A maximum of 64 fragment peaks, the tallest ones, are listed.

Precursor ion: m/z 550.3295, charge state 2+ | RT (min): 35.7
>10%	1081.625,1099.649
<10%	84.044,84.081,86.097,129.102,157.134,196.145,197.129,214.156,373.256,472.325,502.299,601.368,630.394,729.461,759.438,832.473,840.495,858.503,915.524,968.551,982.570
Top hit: QLEKEVVRV (0.99)
PTMs: none
Chemical formula: C48H86N14O15
Calculated mass: 1098.6397 Da
Explained intensity: 81%
Explained peaks:
mz,ion
84.04,E-18 immonium
84.08,K-17 immonium
86.10,L/I immonium
214.16,a2
373.26,y3
472.33,y4
601.37,y5
729.46,y6
840.50,y7-18
858.50,y7
982.57,b8
1099.65,parent

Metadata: Material from Homo sapiens was analysed. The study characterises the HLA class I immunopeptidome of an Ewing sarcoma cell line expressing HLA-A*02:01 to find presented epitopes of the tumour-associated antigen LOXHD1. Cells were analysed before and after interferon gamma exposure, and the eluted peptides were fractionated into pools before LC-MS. Experimental condition: run type: fraction series; strain: SK-N-MC expressing HLA-A*02:01; material: cells; health: Ewing sarcoma; treatment: untreated; extract: HLA class I peptides (bb7.2 immunoprecipitation); fraction: 5. The peptides were not produced by a protease digestion step. Instrument: Orbitrap Fusion.